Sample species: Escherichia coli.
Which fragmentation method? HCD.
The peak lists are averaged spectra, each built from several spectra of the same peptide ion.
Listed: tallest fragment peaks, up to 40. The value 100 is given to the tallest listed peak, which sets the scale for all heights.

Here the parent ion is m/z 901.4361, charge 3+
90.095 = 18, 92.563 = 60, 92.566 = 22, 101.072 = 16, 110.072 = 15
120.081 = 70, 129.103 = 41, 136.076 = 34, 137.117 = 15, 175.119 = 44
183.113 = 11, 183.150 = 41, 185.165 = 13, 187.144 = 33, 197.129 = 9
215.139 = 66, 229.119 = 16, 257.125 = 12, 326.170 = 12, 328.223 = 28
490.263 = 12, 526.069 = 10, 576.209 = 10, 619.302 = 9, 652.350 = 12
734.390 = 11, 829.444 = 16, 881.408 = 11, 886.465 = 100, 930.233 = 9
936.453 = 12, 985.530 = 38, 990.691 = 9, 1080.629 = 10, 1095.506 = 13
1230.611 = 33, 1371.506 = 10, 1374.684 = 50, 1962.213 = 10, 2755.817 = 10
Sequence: GLGLAEDTSDAAISC[+57.0215]QQVGPIELSDR
Estimated probability: 0.60
Interpreted peaks: 175.119 is y1 +R, 490.263 is y4 +LSD, 619.302 is y5 +E, 829.444 is y7 +PI, 886.465 is y8 +G, 985.530 is y9 +V, 101.072 is imm(Q)